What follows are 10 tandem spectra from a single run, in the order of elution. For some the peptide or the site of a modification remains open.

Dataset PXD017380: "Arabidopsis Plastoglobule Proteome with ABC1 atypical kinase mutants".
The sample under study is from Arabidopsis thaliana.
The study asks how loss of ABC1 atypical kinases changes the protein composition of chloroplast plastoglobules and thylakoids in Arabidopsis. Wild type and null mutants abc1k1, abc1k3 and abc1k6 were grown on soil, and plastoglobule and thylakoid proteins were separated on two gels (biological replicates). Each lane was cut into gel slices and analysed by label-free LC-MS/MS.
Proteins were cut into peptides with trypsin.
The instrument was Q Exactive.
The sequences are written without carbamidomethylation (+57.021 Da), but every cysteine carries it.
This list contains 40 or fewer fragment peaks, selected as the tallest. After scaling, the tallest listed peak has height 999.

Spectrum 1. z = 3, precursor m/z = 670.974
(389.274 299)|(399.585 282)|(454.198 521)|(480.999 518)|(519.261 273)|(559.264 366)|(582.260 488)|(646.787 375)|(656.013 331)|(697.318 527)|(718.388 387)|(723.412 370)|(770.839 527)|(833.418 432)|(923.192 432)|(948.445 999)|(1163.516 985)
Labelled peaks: 454.198 [b4-NH3], 582.260 [y11++], 646.787 [y12++], 697.318 [y13++], 718.388 [y6], 770.839 [y14++], 833.418 [y7], 948.445 [y8], 1163.516 [y11]
Ranking:
1. QLNDFTEGSADDEQSAKR (90%)
Bond coverage: 7 of 17
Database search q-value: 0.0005
Neutral mass: 2009.900 Da

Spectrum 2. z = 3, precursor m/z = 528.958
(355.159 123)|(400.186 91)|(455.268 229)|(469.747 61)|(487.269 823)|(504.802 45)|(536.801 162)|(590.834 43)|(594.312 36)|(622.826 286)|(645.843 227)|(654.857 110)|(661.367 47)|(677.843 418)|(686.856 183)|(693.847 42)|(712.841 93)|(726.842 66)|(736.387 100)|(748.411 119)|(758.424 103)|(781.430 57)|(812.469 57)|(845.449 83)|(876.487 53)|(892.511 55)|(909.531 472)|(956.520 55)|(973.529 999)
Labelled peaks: 400.186 [internal-VQGD], 455.268 [y8-CH4SO++], 487.269 [y8++], 504.802 [y9-CH4SO++], 536.801 [y9++], 594.312 [y10++], 622.826 [y11++], 654.857 [y12-CH4SO++], 677.843 [y12-H2O++], 686.856 [y12++], 736.387 [y13++], 748.411 [y6], 876.487 [y7], 909.531 [y8-CH4SO], 973.529 [y8]
Ranking:
1. IVQGDVPQALM(+15.99)NRK (99%)
Bond coverage: 8 of 13
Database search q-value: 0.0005
Neutral mass: 1583.852 Da

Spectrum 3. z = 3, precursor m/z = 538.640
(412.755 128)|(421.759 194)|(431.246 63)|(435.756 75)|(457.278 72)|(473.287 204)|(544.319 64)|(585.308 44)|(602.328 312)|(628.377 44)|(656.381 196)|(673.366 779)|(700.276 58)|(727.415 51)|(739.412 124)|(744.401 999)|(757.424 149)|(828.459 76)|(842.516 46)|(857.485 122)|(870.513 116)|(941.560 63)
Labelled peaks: 435.756 [b7++], 473.287 [y4], 585.308 [y5-NH3], 602.328 [y5], 628.377 [a5], 656.381 [b5], 673.366 [y6], 739.412 [b6-H2O], 744.401 [y7], 757.424 [b6], 842.516 [a7], 857.485 [y8], 870.513 [b7], 941.560 [b8]
Ranking:
1. RKEIETLAAENLAR (90%)
Bond coverage: 6 of 13
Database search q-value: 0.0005
Neutral mass: 1612.898 Da

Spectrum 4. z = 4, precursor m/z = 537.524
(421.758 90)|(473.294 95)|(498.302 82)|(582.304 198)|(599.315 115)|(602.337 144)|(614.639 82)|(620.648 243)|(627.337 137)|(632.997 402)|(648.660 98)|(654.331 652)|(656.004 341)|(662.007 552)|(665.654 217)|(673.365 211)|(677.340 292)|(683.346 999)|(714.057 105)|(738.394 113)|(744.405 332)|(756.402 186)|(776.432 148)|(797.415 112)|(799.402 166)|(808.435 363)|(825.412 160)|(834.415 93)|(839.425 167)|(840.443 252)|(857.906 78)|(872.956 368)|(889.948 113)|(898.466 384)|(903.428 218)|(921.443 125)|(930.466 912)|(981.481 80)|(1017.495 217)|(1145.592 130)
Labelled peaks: 498.302 [y4], 582.304 [y14+++], 620.648 [y15+++], 654.331 [y16+++], 683.346 [y17+++], 738.394 [y6-H2O], 756.402 [y6], 776.432 [y13-CH4SO++], 808.435 [y13++], 872.956 [y14++], 898.466 [y15-CH4SO++], 903.428 [y7], 930.466 [y15++]
Ranking:
1. VSTDESDRLLKM(+15.99)EETLHK (99%)
Bond coverage: 8 of 17
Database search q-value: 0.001
Neutral mass: 2146.067 Da

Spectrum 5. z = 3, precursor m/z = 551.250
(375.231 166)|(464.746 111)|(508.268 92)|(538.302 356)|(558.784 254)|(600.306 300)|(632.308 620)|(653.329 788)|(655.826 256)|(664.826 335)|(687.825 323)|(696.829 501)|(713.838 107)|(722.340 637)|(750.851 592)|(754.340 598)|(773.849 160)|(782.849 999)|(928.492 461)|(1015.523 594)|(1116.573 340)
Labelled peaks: 375.231 [y3], 464.746 [y7++], 508.268 [y8++], 538.302 [y4], 558.784 [y9++], 600.306 [y10-CH4SO++], 632.308 [y10++], 653.329 [y5], 664.826 [y11-CH4SO++], 687.825 [y11-H2O++], 696.829 [y11++], 722.340 [y12-CH4SO++], 750.851 [y13-CH4SO++], 754.340 [y12++], 773.849 [y13-H2O++], 782.849 [y13++], 928.492 [y7], 1015.523 [y8], 1116.573 [y9]
Ranking:
1. SGDEM(+15.99)TSFKDYVTR (99%)
Bond coverage: 10 of 13
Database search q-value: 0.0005
Neutral mass: 1650.728 Da

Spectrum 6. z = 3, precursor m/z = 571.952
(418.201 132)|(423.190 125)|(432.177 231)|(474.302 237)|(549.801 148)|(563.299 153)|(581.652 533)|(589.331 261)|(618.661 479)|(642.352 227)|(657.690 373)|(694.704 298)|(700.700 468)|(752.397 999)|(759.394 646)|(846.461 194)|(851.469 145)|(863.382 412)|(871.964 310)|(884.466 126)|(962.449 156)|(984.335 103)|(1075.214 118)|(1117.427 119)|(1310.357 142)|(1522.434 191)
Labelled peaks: 423.190 [b8-H2O++], 474.302 [y4], 589.331 [y5], 752.397 [y6], 851.469 [y7], 863.382 [b8], 962.449 [b9]
Ranking:
1. FHPHGDTAVYDSLVR (90%)
Bond coverage: 4 of 14
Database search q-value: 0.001
Neutral mass: 1712.834 Da

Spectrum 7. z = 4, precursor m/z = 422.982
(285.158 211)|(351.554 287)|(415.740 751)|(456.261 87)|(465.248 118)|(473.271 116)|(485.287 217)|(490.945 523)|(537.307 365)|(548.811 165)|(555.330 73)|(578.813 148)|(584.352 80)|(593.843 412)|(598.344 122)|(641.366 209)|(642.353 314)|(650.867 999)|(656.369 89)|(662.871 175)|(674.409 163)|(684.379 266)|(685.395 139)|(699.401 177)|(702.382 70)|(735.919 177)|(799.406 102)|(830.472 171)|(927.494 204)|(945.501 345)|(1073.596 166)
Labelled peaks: 285.158 [internal-GIN], 415.740 [y7++], 456.261 [internal-ARVE], 490.945 [y13+++], 537.307 [y9++], 593.843 [y10++], 642.353 [y11-NH3++], 650.867 [y11++], 735.919 [y13++], 830.472 [y7], 927.494 [y8-H2O], 945.501 [y8], 1073.596 [y9]
Ranking:
1. SMGINLKDARVEVEK (90%)
Bond coverage: 6 of 14
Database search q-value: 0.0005
Neutral mass: 1687.899 Da

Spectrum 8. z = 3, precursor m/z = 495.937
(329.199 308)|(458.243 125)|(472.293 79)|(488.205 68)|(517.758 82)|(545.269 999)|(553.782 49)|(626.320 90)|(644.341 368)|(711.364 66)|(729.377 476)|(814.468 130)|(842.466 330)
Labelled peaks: 329.199 [y3], 458.243 [y4], 545.269 [y5], 626.320 [y6-H2O], 644.341 [y6], 711.364 [b7-H2O], 729.377 [b7], 814.468 [a8], 842.466 [b8]
Ranking:
1. LKIDGSDIVSEGPR (90%)
Bond coverage: 5 of 13
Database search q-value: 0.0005
Neutral mass: 1484.789 Da

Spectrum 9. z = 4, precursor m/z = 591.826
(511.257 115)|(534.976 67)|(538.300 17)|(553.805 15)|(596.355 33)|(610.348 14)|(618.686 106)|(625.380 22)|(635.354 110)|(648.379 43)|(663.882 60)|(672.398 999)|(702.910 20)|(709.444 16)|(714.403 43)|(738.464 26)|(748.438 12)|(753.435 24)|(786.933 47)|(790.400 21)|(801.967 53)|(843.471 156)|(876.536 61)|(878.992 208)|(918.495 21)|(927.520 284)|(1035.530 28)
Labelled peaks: 511.257 [b4], 538.300 [y4], 596.355 [internal-PRVDK], 618.686 [y16+++], 635.354 [y5], 663.882 [y11-NH3++], 672.398 [y11++], 748.438 [y6], 786.933 [y13++], 843.471 [y14++], 876.536 [y7], 878.992 [y15++], 927.520 [y16++]
Ranking:
1. FYSLPALNDPRVDKLPYSIR (90%)
Bond coverage: 9 of 19
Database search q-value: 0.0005
Neutral mass: 2363.275 Da

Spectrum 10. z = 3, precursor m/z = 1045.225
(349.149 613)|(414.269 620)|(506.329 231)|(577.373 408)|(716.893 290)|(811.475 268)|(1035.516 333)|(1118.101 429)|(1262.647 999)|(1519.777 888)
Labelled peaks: 349.149 [b3], 414.269 [y4], 577.373 [internal-PPLVVA], 1035.516 [y9], 1262.647 [y11], 1519.777 [y14]
Ranking:
1. ANYLASPPLVVAYALAGTVNIDFETEPIGK (60%)
Neutral mass: 3132.653 Da